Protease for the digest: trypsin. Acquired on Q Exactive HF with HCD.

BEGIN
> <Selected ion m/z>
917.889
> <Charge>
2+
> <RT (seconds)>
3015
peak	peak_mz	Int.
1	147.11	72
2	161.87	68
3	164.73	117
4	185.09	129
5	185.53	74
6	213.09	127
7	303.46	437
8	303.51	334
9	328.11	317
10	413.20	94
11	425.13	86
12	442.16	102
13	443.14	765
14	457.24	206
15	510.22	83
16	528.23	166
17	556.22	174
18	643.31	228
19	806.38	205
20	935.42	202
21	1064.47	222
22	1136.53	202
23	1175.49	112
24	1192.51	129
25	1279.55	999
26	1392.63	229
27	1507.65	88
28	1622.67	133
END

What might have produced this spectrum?
N[Deamidated]PDDISQEEYGEFYK
Estimated confidence: high

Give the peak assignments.
147.11 = y1, 457.24 = y3, 643.31 = y5, 806.38 = y6, 935.42 = y7, 1064.47 = y8, 1192.51 = y9, 1279.55 = y10, 1392.63 = y11, 1507.65 = y12, 1622.67 = y13, 213.09 = b2, 328.11 = b3, 443.14 = b4, 556.22 = b5, 1175.49 = y9-NH3, 425.13 = b4-H2O, 185.09 = a2, 528.23 = a5

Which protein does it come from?
Heat shock protein 83 (Hsp83, P02828), residues 285 to 299.